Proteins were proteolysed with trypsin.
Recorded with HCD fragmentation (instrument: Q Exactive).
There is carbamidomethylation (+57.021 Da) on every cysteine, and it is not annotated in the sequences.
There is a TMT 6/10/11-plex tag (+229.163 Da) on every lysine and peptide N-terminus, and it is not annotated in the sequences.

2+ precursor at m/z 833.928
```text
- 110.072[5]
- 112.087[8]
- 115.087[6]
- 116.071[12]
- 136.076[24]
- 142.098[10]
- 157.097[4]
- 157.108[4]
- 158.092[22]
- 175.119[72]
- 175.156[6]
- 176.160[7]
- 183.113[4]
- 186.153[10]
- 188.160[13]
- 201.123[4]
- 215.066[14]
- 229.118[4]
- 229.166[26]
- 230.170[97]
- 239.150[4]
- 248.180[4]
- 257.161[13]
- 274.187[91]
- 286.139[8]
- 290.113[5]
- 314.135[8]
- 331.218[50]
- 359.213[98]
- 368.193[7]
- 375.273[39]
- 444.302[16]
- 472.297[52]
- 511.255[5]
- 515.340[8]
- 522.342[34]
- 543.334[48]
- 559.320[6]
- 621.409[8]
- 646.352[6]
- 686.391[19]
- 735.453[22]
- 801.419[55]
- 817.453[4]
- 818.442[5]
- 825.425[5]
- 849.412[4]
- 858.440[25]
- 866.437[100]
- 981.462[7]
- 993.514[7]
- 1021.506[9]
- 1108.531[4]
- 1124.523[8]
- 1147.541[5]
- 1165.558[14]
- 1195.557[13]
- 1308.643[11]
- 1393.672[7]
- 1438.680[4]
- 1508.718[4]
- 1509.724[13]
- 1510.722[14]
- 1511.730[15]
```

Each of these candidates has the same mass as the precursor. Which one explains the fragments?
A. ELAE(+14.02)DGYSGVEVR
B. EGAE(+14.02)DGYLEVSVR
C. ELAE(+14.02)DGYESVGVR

ELAE(+14.02)DGYSGVEVR, choice A. In terms of matched b and y ions, the counts are 19 for A, 5 for B and 16 for C.

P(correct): 0.90
Assignments:
175.119 → y1
274.187 → y2
559.320 → y5
646.352 → y6
866.437 → y8
981.462 → y9
1124.523 → y10
1195.557 → y11
1308.643 → y12
359.213 → b1
472.297 → b2
543.334 → b3
686.391 → b4
801.419 → b5
858.440 → b6
1021.506 → b7
1108.531 → b8
1165.558 → b9
1393.672 → b11
157.108 → y1-H2O
158.092 → y1-NH3
257.161 → y2-NH3
849.412 → y8-NH3
1147.541 → b9-H2O
331.218 → a1
444.302 → a2
515.340 → a3
993.514 → a7
157.097 → GV internal
201.123 → VE-CO internal
229.118 → VE internal
286.139 → GVE internal
112.087 → Imm-R-NH3
136.076 → Imm-Y
230.170 → intact tag